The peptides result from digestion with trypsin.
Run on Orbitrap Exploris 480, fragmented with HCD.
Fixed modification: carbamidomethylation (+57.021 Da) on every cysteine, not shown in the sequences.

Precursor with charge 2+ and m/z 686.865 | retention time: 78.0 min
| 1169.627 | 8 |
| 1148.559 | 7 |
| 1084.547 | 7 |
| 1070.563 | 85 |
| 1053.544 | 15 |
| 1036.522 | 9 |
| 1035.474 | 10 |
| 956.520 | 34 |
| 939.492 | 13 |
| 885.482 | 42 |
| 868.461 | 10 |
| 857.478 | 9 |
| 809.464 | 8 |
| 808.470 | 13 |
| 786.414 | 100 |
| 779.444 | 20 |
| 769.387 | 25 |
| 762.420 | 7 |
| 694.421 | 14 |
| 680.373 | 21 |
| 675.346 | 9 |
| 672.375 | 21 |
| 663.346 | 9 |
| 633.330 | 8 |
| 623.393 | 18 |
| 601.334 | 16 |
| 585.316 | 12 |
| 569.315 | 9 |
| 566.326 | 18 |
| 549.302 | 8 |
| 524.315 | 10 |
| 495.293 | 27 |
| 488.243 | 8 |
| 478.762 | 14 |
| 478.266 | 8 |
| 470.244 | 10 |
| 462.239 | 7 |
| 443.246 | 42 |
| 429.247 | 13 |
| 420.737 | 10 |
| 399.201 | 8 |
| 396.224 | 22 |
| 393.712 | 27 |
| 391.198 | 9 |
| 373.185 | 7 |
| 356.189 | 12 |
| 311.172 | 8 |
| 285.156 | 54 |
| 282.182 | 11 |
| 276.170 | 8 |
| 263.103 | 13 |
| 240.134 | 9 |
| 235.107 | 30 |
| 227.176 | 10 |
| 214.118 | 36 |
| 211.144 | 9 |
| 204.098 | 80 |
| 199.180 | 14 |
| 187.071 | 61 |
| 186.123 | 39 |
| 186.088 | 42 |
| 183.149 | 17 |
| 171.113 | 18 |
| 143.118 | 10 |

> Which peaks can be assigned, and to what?
204.098 y2 +AN; 263.103 b2 +DF; 391.198 b3 +K; 488.243 b4 +P; 601.334 b5 +I; 672.375 b6 +A; 786.414 b7 +N; 393.712 b7++; 885.482 b8 +V; 443.246 b8++; 956.520 b9 +A; 478.762 b9++; 1070.563 b10 +N; 1169.627 b11 +V; 585.316 b11++; 186.088 y2-H2O; 187.071 y2-NH3; 285.156 y3-H2O; 399.201 y4-H2O; 373.185 b3-H2O; 470.244 b4-H2O; 769.387 b7-NH3; 868.461 b8-NH3; 939.492 b9-NH3; 1053.544 b10-NH3; 235.107 a2; 143.118 internal VA-CO; 171.113 internal VA; 183.149 internal PI-CO; 186.123 internal NV-CO; 211.144 internal PI; 214.118 internal NV; 276.170 internal FK; 282.182 internal PIA; 396.224 internal PIAN; 495.293 internal PIANV; 566.326 internal PIANVA

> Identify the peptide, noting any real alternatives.
DFKPIANVANVAN
Assignment confidence: very strong, 99%

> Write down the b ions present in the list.
b2, b3, b4, b5, b6, b7, b8, b9, b10 and b11.

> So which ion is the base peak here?
At m/z 786.414 the ion is b7, which denotes the first 7 residues (DFKPIAN), charge 1+.